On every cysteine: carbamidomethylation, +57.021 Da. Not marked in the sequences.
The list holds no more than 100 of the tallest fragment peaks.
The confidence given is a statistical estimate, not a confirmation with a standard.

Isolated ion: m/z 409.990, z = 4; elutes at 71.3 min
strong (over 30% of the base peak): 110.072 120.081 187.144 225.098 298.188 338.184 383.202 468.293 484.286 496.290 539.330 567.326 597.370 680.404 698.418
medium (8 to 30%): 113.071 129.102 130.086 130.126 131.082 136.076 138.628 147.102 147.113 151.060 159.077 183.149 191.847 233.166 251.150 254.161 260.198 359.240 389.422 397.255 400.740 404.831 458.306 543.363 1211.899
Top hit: RPELALTGTTISHLK [almost certain]
Chemical formula: C72H125N21O22
Monoisotopic mass: 1635.9308 Da
Source protein: Uncharacterized protein (CHLRE_03g200950v5, A8IXN7)
Species: Chlamydomonas reinhardtii
Stretches of unproven order: R1-P2, T7-T9
Peak assignments: 110.072 = imm H, 129.102 = y1-H2O, 130.086 = y1-NH3, 131.082 = internal TG-CO, 147.113 = y1, 159.077 = internal TG, 225.098 = internal SH, 251.150 = internal HL, 254.161 = b2, 260.198 = y2, 338.184 = internal ISH, 383.202 = b3, 397.255 = y3, 468.293 = a4, 484.286 = y4, 496.290 = b4, 539.330 = a5, 567.326 = b5, 597.370 = y5, 680.404 = b6, 698.418 = y6

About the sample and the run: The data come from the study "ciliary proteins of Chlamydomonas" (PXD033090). The analysed material came from Chlamydomonas reinhardtii. Recorded for this sample: strain: 21gr (CC-1690, mt+); genotype: wild type; material: cilia. The peptides result from digestion with trypsin. The peptide ions were fragmented by HCD; the mass spectrometer was Q Exactive HF.